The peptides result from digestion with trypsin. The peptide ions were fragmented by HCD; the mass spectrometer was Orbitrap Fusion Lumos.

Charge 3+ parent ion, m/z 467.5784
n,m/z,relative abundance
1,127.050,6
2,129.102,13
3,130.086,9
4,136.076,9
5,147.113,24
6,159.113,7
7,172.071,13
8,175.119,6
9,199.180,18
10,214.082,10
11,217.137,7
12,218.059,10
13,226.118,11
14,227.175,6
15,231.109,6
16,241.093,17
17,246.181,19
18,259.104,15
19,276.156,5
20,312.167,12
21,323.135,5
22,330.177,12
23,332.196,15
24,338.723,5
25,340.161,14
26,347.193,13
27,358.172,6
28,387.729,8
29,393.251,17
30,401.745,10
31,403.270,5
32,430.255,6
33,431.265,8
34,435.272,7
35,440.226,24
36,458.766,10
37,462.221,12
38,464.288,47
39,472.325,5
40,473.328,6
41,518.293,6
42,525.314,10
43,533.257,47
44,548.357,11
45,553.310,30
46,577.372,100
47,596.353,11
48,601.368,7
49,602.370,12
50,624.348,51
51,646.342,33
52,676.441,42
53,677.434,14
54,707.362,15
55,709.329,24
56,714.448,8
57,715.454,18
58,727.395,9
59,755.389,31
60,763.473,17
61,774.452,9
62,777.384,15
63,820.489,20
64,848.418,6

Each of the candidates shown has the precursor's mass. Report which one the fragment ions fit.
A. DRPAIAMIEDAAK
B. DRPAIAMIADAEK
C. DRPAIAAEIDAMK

Best fit: B

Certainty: secure, 99%
Assigned peaks: 624.348 [b6], 533.257 [y5], 646.342 [y6], 755.389 [b7], 553.310 [b5], 440.226 [b4], 147.113 [y1], 777.384 [y7], 129.102 [y1-H2O], 347.193 [y3], 462.221 [y4], 596.353 [a6], 525.314 [a5], 727.395 [a7], 130.086 [y1-NH3], 848.418 [y8], 276.156 [y2]
Further peaks fit a co-eluting peptide: GGGSVIAFVK (2+, m/z 467.77): 172.071 [b3], 246.181 [y2], 259.104 [b4], 358.172 [b5], 393.251 [y3], 464.288 [y4], 577.372 [y5], 676.441 [y6], 763.473 [y7], 820.489 [y8]